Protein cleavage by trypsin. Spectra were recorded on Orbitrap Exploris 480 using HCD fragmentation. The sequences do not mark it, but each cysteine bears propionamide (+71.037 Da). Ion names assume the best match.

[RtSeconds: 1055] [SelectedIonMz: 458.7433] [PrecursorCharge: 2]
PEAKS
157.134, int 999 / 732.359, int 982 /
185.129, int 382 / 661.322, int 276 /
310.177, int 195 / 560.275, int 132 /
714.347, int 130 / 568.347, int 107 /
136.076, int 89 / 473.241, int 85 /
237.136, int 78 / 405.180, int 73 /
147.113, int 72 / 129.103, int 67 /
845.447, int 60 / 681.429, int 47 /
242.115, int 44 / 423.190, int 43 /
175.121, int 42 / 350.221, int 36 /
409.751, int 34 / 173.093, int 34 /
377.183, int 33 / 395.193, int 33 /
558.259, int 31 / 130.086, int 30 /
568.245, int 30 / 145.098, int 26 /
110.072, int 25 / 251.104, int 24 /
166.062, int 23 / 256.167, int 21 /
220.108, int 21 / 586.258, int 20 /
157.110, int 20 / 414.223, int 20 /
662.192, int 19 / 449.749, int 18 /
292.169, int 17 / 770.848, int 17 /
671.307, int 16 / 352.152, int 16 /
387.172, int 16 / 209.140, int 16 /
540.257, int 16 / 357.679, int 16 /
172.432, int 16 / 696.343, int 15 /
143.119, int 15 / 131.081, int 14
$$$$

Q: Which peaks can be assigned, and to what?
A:
147.11 y1 +K
310.18 y2 +Y
473.24 y3 +Y
560.28 y4 +S
661.32 y5 +T
732.36 y6 +A
845.45 y7 +L
185.13 b2 +AL
256.17 b3 +A
129.10 y1-H2O
130.09 y1-NH3
292.17 y2-H2O
714.35 y6-H2O
357.68 y6-H2O++
414.22 y7-H2O++
157.13 a2
145.10 AT-CO internal
173.09 AT internal
251.10 SY internal
352.15 TSY internal
423.19 ATSY internal
136.08 imm(Y)

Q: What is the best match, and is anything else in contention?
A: ALATSYYK [0.99]